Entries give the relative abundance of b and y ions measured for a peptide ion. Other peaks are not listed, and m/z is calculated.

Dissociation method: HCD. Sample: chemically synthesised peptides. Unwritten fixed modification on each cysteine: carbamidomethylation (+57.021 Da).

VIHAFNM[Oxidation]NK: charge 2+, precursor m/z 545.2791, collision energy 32
147.11 6 y1
213.16 5 b2
261.16 6 y2
341.69 1 b6²⁺
350.22 27 b3
408.19 4 y3
421.26 7 b4
439.20 100 y7²⁺
495.74 11 y8²⁺
522.23 7 y4
568.32 2 b5
669.30 20 y5
682.37 3 b6
740.34 36 y6
829.40 2 b7
877.40 20 y7
943.45 1 b8
990.48 1 y8

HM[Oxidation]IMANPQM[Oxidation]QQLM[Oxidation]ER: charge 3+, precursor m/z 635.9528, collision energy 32
175.12 18 y1
285.10 25 b2
304.16 10 y2
398.19 18 b3
406.18 24 b7²⁺
451.20 16 y3
484.22 7 y7²⁺
529.23 26 b4
543.73 4 b9²⁺
548.25 4 y8²⁺
564.28 23 y4
596.78 31 y9²⁺
600.26 27 b5
692.34 22 y5
714.31 100 b6
728.33 8 b12²⁺
820.40 28 y6
939.42 9 b8
967.43 29 y7

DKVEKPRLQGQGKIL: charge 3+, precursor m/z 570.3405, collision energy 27
132.10 17 y1
244.13 22 b2
245.19 21 y2
343.20 15 b3
555.34 19 y10²⁺
619.39 15 y11²⁺
640.36 6 b11²⁺
668.87 10 b12²⁺
683.91 32 y12²⁺
697.39 5 b6
732.92 85 b13²⁺
733.45 100 y13²⁺
789.46 11 b14²⁺

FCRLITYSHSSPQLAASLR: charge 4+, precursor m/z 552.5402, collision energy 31
175.12 24 y1
223.64 3 y4²⁺
259.16 3 y5²⁺
288.20 4 y2
289.15 3 b4²⁺
315.70 3 y6²⁺
345.69 5 b5²⁺
375.24 38 y3
396.22 3 b6²⁺
428.26 4 y8²⁺
446.27 100 y4
451.55 4 b11³⁺
483.90 3 b12³⁺
517.31 100 y5
521.26 3 b8²⁺
526.59 5 b13³⁺
544.29 9 y15³⁺
577.29 8 b4
589.79 7 b9²⁺
630.39 42 y6
633.31 14 b10²⁺
676.82 47 b11²⁺
678.35 3 b18³⁺
690.38 13 b5
725.35 15 b12²⁺
759.39 5 y14²⁺
789.38 99 b13²⁺
845.92 13 b14²⁺
881.44 3 b15²⁺
942.54 3 y9
954.49 4 b7
1041.52 6 b8
1352.64 4 b11

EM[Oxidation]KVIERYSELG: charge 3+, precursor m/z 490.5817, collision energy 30
189.12 100 y2
277.09 10 b2
451.74 2 b7²⁺
504.25 6 b4
533.27 91 b8²⁺
533.28 91 y9²⁺
576.79 18 b9²⁺
641.31 73 b10²⁺
697.85 7 b11²⁺
1281.61 2 b10

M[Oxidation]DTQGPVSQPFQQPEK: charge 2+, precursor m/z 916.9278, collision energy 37
147.11 17 y1
263.07 95 b2
276.16 9 y2
364.12 29 b3
373.21 92 y3
492.18 7 b4
501.26 63 y8²⁺
549.20 9 b5
629.33 15 y5
745.32 4 b7
776.39 8 y6
873.45 100 y7
960.41 1 b9
1001.51 2 y8
1088.54 22 y9
1187.61 3 y10
1284.66 13 y11
1341.68 17 y12

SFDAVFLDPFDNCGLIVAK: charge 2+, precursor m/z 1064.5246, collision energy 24
147.11 8 y1
218.15 20 y2
235.11 6 b2
317.22 25 y3
350.13 24 b3
421.17 60 b4
430.30 14 y4
520.24 48 b5
617.32 6 y11²⁺
667.31 23 b6
780.39 18 b7
804.91 5 y14²⁺
874.48 8 y8
895.42 13 b8
989.51 7 y9
1233.63 100 y11
1348.66 61 y12
1461.74 30 y13
1608.81 42 y14

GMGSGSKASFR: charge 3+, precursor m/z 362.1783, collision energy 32
175.12 45 y1
189.07 9 b2
304.68 9 y5²⁺
322.19 8 y2
348.20 10 y6²⁺
376.71 16 y7²⁺
409.22 35 y3
420.22 20 y8²⁺
448.73 28 y9²⁺
480.26 100 y4
608.35 27 y5
695.38 12 y6
752.40 15 y7

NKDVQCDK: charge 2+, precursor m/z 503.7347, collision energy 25
147.11 69 y1
243.15 24 b2
358.17 12 b3
446.71 40 y7²⁺
457.24 16 b4
550.23 15 y4
649.30 23 y5
764.32 100 y6
860.36 16 b7

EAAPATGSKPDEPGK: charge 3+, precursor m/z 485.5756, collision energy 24
147.11 6 y1
201.09 16 b2
272.12 10 b3
301.19 13 y3
321.66 5 y6²⁺
429.22 4 y8²⁺
430.23 4 y4
457.73 5 y9²⁺
508.26 15 y10²⁺
543.77 15 y11²⁺
592.30 100 y12²⁺
627.82 59 y13²⁺
642.31 15 y6

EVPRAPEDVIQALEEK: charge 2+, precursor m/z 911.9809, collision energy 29
147.11 52 y1
276.16 94 y2
405.20 19 y3
482.27 14 b4
518.28 38 y4
553.31 36 b5
553.80 14 b10²⁺
589.32 58 y5
617.82 55 b11²⁺
653.34 54 b12²⁺
774.41 12 b14²⁺
779.40 15 b7
797.93 80 y14²⁺
830.46 17 y7
847.46 50 y15²⁺
894.43 100 b8
929.53 36 y8
993.50 58 b9
1106.58 73 b10
1234.64 53 b11
1305.68 56 b12
1418.76 59 b13
1547.81 51 b14
1676.85 19 b15